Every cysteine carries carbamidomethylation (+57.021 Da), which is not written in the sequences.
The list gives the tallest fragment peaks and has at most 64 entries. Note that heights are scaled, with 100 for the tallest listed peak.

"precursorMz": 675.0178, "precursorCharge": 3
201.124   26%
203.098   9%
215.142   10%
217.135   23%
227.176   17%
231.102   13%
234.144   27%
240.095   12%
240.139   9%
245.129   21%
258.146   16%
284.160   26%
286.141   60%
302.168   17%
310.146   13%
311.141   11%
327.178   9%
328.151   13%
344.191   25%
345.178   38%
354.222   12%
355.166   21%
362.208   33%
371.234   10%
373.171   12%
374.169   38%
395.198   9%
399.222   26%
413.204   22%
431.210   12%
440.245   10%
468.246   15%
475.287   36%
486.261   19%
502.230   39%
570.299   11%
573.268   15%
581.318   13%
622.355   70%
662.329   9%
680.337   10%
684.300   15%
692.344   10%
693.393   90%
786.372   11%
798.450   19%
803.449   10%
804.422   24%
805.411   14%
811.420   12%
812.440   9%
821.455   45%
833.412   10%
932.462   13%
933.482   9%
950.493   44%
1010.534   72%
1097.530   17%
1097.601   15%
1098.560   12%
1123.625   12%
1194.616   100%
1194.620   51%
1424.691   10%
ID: GDLLSITEPFEQAFIQSK, near certain
Mods: none
Calculated mass: 2022.0310 Da
Error: +0.3 ppm
Backbone bonds with an ion: 13 of 17
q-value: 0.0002
Source protein: C-type lectin domain-containing protein (GSONMT00026719001, A0A060YEN8)
Protein positions: 32-49
Species: Oncorhynchus mykiss
Residues the ladder does not order: G1-L3, P9-F10, S17-K18
Peak assignments:
1194.616,y10
693.393,y6
622.355,y5
286.141,b3
821.455,y7
950.493,y8
502.230,int PFEQ
374.169,int EPF
345.178,y3-17
475.287,y4
362.208,y3
234.144,y2
399.222,b4
201.124,int LS
284.160,int SIT-18
344.191,y3-18
804.422,y7-17
217.135,int PF-28
245.129,int PF
486.261,b5
302.168,int SIT
227.176,int LL
258.146,a3
573.268,int PFEQA
468.246,b5-18
581.318,b6-18
328.151,int TEP
431.210,int SITE
811.420,b8-18
803.449,y7-18
1424.691,y12
662.329,y11^2
933.482,y8-17

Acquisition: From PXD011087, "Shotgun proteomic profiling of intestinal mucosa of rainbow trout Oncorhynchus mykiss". The sample derives from Oncorhynchus mykiss. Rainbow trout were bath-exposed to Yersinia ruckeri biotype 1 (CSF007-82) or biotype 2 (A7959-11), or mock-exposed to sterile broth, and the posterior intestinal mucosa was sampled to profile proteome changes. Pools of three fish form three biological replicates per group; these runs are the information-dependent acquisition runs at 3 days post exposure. The sample: material: posterior intestinal mucosa; treatment: Yersinia ruckeri biotype 2 (A7959-11) bath exposure; time: 3 days post exposure; extract: FASP tryptic digest. Digested with trypsin. Data acquired on TripleTOF 5600.